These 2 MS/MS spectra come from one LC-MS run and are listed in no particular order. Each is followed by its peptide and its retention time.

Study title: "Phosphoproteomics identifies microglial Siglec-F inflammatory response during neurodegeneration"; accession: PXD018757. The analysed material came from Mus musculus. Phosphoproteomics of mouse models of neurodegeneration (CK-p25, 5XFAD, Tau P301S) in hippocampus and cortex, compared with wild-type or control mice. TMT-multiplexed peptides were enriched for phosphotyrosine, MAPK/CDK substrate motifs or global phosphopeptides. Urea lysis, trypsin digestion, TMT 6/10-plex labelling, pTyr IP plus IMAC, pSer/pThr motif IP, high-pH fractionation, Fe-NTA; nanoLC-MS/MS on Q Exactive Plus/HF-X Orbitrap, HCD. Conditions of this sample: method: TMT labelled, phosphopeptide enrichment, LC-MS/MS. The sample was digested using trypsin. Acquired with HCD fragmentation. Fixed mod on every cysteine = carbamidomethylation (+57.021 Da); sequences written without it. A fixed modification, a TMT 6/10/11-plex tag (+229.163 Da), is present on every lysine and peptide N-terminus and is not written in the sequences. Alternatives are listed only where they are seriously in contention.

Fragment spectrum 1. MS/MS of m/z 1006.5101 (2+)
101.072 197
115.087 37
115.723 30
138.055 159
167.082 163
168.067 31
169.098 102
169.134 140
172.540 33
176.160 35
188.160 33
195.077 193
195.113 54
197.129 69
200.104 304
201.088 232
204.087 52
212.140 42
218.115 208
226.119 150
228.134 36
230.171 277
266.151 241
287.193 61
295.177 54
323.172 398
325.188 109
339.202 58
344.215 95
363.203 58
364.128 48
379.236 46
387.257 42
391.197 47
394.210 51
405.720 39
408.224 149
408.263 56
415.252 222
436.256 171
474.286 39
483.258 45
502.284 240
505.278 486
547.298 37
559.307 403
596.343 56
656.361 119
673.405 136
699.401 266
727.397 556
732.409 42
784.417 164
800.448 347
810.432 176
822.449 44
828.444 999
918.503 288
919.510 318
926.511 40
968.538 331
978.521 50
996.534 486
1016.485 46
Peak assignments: 218.115 y2, 1016.485 y9, 287.193 b1, 344.215 b2, 415.252 b3, 502.284 b4, 559.307 b5, 656.361 b6, 727.397 b7, 828.444 b8, 996.534 b10, 200.104 y2-H2O, 201.088 y2-NH3, 483.258 y5-H3PO4, 596.343 y6-H3PO4, 918.503 y9-H3PO4, 810.432 b8-H2O, 978.521 b10-H2O, 387.257 a3, 474.286 a4, 699.401 a7, 800.448 a8, 968.538 a10, 169.098 internal PA, 169.134 internal PV-CO, 195.113 internal PP, 197.129 internal PV, 226.119 internal PQ, 228.134 internal VQ, 266.151 internal PAP, 323.172 internal PPQ, 325.188 internal PVQ, 339.202 internal PQL, 363.203 internal PAPP, 364.128 internal S(+79.97)PV, 394.210 internal APPQ, 436.256 internal PPQL, 101.072 imm(Q), 230.171 cleaved tag, 919.510 y9-H3PO4 isotope
First choice: GGASGPATPAPPQLS(+79.97)PVQA
Estimated confidence: 99%
Recorded at 86.5 min

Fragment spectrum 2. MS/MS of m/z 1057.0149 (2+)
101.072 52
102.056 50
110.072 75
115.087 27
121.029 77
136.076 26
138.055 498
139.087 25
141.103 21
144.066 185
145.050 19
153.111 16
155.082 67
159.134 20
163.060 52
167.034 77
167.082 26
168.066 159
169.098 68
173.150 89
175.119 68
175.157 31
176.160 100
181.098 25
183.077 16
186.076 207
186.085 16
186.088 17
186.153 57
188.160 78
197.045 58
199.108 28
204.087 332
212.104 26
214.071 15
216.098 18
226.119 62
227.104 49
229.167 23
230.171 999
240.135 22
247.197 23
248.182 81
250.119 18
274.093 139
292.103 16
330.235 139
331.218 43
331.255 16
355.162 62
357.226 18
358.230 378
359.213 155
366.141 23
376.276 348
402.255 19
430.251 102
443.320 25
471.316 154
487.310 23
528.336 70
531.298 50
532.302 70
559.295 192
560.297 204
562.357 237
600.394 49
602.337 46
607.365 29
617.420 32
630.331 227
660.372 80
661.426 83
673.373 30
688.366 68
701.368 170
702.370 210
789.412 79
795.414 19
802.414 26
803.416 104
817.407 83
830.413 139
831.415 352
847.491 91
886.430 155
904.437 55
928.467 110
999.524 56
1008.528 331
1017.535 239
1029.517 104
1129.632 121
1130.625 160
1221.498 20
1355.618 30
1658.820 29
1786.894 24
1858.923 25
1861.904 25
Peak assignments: 376.276 y1, 562.357 y2, 661.426 y3, 847.491 y5, 1129.632 y8, 358.230 b1, 471.316 b2, 528.336 b3, 688.366 b4, 817.407 b5, 886.430 b6-H3PO4, 330.235 a1, 443.320 a2, 660.372 a4, 789.412 a5, 101.072 imm(Q), 102.056 imm(E), 230.171 cleaved tag, 1130.625 y8 isotope
First choice: QLGCES(+79.97)PGQGEVWK
Estimated confidence: 99%
Recorded at 94.3 min